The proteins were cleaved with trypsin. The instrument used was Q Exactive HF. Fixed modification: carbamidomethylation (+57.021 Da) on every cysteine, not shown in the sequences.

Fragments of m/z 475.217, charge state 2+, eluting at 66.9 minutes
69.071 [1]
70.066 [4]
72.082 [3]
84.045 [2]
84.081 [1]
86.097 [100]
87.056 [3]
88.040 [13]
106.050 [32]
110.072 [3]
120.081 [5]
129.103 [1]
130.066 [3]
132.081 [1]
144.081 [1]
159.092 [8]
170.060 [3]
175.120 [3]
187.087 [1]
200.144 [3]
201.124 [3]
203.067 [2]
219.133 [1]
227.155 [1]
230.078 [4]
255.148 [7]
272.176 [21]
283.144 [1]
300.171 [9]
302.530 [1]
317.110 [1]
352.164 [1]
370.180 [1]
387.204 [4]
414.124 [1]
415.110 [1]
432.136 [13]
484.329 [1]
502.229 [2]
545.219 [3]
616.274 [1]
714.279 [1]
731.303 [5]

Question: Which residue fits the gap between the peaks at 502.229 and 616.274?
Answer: Subtraction gives 114.045, which matches the residue mass of asparagine (N) (114.043).

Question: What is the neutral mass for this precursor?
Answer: Neutral mass = 2 × (m/z − 1.00728) = 948.419 Da.

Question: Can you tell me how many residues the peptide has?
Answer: The peptide is 8 residues long.

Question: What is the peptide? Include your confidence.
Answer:
- WLSDNDLS - 99%

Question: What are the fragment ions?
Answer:
106.050 y1
219.133 y2
300.171 b2
387.204 b3
502.229 b4
616.274 b5
731.303 b6
88.040 y1-H2O
201.124 y2-H2O
545.219 y5-H2O
714.279 b6-NH3
272.176 a2
203.067 int SD
230.078 int DN
317.110 int SDN
432.136 int SDND
86.097 imm L/I
87.056 imm N
159.092 imm W